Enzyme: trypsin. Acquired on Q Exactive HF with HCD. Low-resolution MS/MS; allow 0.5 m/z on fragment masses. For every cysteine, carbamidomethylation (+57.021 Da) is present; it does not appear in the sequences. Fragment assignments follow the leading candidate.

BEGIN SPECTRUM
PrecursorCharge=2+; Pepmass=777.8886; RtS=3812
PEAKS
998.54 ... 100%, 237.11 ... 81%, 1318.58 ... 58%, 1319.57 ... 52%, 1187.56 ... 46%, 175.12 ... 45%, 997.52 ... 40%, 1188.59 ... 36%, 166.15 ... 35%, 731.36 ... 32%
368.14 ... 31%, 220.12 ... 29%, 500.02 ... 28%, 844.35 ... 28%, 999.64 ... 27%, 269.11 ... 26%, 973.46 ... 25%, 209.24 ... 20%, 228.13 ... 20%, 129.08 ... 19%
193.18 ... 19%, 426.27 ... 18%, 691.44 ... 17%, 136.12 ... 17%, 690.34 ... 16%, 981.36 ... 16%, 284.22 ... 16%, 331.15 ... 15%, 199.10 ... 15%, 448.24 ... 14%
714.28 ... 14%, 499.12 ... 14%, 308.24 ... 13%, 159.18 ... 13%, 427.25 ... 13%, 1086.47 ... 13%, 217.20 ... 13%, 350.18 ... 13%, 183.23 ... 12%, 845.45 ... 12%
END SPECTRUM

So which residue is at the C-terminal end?
R, arginine.

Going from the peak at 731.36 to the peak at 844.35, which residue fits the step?
gap=112.99; residue=leucine or isoleucine (L/I); residue mass=113.08

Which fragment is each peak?
175.12 is y1 | 448.24 is y4 | 731.36 is y6 | 844.35 is y7 | 973.46 is y8 | 1086.47 is y9 | 1187.56 is y10 | 1318.58 is y11 | 237.11 is b2 | 368.14 is b3 | 714.28 is y6-NH3 | 220.12 is b2-NH3 | 350.18 is b3-H2O | 209.24 is a2 | 159.18 is imm W | 845.45 is y7 M+1 | 1188.59 is y10 M+1 | 1319.57 is y11 M+1

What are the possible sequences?
VHMTLELPWSADR (confidence 99%)

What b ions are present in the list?
b2 and b3.